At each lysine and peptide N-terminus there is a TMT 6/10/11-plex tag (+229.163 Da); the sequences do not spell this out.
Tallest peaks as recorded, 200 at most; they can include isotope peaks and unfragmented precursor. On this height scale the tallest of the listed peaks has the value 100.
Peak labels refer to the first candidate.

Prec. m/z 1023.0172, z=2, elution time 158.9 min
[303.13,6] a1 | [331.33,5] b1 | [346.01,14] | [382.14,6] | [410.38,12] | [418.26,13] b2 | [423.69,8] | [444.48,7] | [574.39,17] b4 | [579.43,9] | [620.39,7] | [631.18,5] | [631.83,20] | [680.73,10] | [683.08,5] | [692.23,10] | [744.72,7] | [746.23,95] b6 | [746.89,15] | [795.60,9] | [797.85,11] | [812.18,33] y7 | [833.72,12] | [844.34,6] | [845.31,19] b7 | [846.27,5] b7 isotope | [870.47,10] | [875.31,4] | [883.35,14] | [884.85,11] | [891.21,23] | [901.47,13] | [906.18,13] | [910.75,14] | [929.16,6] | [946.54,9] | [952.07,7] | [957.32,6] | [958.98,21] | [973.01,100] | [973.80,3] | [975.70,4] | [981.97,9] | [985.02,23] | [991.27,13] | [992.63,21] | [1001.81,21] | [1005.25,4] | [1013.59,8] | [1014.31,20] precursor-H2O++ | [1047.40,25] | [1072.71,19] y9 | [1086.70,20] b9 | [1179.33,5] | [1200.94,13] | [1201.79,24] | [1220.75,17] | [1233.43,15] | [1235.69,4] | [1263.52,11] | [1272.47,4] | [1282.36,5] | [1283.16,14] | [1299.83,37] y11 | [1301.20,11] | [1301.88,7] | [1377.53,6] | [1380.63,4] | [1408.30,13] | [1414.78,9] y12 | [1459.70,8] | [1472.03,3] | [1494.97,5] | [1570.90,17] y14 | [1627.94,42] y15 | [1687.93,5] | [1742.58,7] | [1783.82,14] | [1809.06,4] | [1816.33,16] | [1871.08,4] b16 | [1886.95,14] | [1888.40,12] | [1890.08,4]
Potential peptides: {"TSGVGDVQLFGSQYAMR": "near certain"}
Mods: only the fixed ones; Chemical formula: C86[13C]4H142N23[15N]O28S; Calculated mass: 2044.0251 Da; Explained intensity: 31%; Bonds covered: 11 of 16; Observed mass: 2044.020 Da; Residues the ladder does not order: G11-M16

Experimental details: The peptides come from proteins digested with trypsin. Spectra were acquired by CID fragmentation; the instrument was Orbitrap Fusion Lumos. The fragment scans are low resolution (about ±0.5 m/z).